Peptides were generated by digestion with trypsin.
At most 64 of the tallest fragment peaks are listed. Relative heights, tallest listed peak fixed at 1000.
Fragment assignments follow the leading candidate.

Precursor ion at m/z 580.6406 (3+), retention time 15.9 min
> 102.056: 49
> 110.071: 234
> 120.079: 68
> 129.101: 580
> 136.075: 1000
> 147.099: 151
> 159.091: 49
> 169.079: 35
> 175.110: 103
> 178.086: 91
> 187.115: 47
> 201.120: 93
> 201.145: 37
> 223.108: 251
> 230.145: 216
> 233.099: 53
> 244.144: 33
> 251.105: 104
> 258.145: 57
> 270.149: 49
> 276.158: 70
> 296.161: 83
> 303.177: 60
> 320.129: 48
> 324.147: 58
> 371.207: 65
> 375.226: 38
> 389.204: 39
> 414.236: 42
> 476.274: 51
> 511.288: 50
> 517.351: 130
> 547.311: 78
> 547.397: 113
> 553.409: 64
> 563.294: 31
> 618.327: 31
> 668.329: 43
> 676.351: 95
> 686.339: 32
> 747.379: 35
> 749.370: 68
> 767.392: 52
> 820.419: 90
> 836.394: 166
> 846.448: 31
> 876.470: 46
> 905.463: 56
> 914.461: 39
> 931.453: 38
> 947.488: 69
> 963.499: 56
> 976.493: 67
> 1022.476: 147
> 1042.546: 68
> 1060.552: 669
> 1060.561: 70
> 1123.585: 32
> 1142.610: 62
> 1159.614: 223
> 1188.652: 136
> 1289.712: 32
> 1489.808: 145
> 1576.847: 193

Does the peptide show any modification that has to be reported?
Negative.

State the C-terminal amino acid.
Lysine [K].

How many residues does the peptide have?
It contains 16 residues.

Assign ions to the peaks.
276.158 (y2 +EK), 375.226 (y3 +V), 476.274 (y4 +T), 547.311 (y5 +A), 676.351 (y6 +E), 876.470 (y8 +SL), 963.499 (y9 +S), 1060.552 (y10 +P), 1188.652 (y11 +K), 1289.712 (y12 +T), 1489.808 (y14 +SL), 1576.847 (y15 +S), 251.105 (b2 +YS), 389.204 (b7(2+)), 258.145 (y2-18), 1042.546 (y10-18), 320.129 (b3-18), 846.448 (b8-18), 223.108 (a2), 414.236 (int. TKPS), 102.056 (E immonium), 136.075 (Y immonium)

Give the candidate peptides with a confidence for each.
YSSLTKPSSLEATVEK
Conf.: 0.99

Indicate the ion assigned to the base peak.
At m/z 136.075 the ion is Y immonium, which denotes the immonium ion of tyrosine.

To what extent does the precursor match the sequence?
The theoretical value, m/z 580.6402, yields a relative error of +0.6 ppm.